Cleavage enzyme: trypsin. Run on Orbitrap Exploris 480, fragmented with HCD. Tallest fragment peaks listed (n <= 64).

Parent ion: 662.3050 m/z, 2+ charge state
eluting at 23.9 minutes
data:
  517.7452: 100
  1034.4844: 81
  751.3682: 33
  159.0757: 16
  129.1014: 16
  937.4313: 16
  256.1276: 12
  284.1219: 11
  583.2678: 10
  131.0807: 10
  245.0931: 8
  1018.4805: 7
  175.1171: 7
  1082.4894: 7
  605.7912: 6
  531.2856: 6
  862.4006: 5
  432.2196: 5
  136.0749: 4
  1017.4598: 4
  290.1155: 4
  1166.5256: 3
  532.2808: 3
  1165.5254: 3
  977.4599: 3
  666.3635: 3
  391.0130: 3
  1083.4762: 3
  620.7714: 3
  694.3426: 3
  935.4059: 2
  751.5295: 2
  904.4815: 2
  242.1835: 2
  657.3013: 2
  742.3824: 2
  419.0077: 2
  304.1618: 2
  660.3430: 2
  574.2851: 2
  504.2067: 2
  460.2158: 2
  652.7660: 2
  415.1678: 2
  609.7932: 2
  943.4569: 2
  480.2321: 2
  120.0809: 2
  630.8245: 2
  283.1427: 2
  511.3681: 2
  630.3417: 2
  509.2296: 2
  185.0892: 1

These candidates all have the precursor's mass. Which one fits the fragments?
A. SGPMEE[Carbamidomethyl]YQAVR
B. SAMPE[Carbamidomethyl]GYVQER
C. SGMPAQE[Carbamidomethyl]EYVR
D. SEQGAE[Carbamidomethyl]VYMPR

B, sequence SAMPE[Carbamidomethyl]GYVQER. The b and y ion matches total 2 for A, 13 for B, 1 for C and 1 for D.

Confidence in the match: 0.90
Explained peaks: {"y(1)+": 175.12, "y(2)+": 304.16, "y(3)+": 432.22, "y(4)+": 531.29, "y(5)+": 694.34, "y(6)+": 751.37, "y(7)+": 937.43, "y(8)+": 1034.48, "y(8)++": 517.75, "y(9)+": 1165.53, "y(9)++": 583.27, "b(2)+": 159.08, "b(3)+": 290.12, "y(7)-H2O++": 460.22, "y(8)-NH3+": 1017.46, "y(8)-NH3++": 509.23, "a(2)+": 131.08, "int. PE[Carbamidomethyl]-CO": 256.13, "int. PE[Carbamidomethyl]": 284.12, "int. PE[Carbamidomethyl]GY": 504.21, "imm Y": 136.07, "y(9)+ iso1": 1166.53}